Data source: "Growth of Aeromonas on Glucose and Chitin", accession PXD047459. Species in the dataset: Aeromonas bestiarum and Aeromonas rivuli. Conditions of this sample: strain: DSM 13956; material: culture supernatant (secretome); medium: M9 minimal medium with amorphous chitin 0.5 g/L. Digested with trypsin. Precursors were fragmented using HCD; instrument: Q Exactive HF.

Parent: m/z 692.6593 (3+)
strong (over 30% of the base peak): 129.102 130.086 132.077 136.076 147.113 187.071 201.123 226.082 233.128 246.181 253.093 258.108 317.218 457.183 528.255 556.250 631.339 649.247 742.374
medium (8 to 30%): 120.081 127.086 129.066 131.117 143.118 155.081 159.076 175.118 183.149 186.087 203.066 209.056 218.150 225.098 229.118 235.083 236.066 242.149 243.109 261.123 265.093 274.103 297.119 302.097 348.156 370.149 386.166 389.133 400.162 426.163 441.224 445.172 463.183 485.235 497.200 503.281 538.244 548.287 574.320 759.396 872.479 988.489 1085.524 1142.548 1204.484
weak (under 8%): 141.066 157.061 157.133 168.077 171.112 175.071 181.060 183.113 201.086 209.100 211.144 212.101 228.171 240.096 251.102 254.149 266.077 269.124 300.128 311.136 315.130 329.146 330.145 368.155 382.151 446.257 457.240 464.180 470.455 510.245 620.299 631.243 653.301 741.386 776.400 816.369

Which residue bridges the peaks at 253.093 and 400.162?
The residue matching the gap of 147.069 is phenylalanine (F), residue mass 147.068.

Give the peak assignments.
147.113 y1 +K
246.181 y2 +V
317.218 y3 +A
446.257 y4 +E
503.281 y5 +G
574.320 y6 +A
631.339 y7 +G
759.396 y8 +Q
872.479 y9 +I
253.093 b2 +DH
400.162 b3 +F
457.183 b4 +G
556.250 b5 +V
653.301 b6 +P
816.369 b7 +Y
1204.484 b11
129.102 y1-H2O
130.086 y1-NH3
228.171 y2-H2O
741.386 y8-H2O
742.374 y8-NH3
235.083 b2-H2O
382.151 b3-H2O
538.244 b5-H2O
225.098 a2
528.255 a5
129.066 int. GA
143.118 int. AV-CO
159.076 int. DA-CO
171.112 int. AV
175.071 int. SD-CO
186.087 int. QG
187.071 int. DA
201.086 int. EA
201.123 int. DI-CO
203.066 int. SD
229.118 int. DI
233.128 int. PY-CO
240.096 int. AGE-H2O
242.149 int. IQ
251.102 int. YS
254.149 int. GVP
258.108 int. AGE
261.123 int. PY
274.103 int. SDA
302.097 int. DAD
315.130 int. GAGE
329.146 int. AGEA
330.145 int. PYS-H2O
348.156 int. PYS
389.133 int. SDAD
441.224 int. HFGV
463.183 int. PYSD
649.247 int. PYSDAD
120.081 imm. F
136.076 imm. Y

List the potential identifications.
DHFGVPYSDADIQGAGEAVK (99%)

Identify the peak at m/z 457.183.
m/z 457.183 is identified as b4, representing the first 4 residues (DHFG), charge 1+.

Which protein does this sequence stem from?
Cytochrome-c oxidase, cbb3-type subunit II (ccoO, A0AAP4JBA6, Aeromonas bestiarum), residues 165 to 184.

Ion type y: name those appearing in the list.
y1, y2, y3, y4, y5, y6, y7, y8 and y9.

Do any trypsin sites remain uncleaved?
No missed cleavages.